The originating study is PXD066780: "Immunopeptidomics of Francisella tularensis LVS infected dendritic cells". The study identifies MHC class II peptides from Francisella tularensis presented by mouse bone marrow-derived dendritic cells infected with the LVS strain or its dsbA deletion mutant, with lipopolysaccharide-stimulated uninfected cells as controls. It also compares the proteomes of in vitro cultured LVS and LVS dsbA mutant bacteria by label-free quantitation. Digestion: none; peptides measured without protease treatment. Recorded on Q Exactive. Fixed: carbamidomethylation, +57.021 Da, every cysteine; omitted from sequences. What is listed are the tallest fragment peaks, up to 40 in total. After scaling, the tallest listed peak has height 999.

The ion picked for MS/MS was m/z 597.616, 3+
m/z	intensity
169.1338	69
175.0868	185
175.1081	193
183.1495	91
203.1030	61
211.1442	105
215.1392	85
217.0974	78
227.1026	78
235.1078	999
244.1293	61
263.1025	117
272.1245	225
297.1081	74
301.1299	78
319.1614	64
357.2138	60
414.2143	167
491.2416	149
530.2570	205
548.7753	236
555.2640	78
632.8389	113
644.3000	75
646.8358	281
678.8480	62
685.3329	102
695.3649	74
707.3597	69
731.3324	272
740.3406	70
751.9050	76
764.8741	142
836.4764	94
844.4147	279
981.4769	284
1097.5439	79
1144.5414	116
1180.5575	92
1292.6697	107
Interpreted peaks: 319.16 is y(3); 530.26 is y(5); 644.30 is y(6); 731.33 is y(7); 844.41 is y(8); 981.48 is y(9); 491.24 is y(9)++; 1144.54 is y(10); 678.85 is y(12)++; 707.36 is y(13)++; 764.87 is y(14)++; 263.10 is b(2); 244.13 is y(2)-H2O; 235.11 is a(2); 272.12 is int. DGV; 301.13 is int. YH; 414.21 is int. LYH
Candidate sequences:
1) DFDGVLYHISNPNGDK: 99%
Chemical formula: C79H115N21O27 | Calculated monoisotopic mass: 1789.8271 Da | Explained intensity: 58% | Bond coverage: 10 of 15 | Protein match: Actin-related protein 2/3 complex subunit 2 (Arpc2, Q9CVB6) | Protein positions: 37-52 | Residues the ladder does not order: D1-F2, V5-L6, P12-N13, G14-K16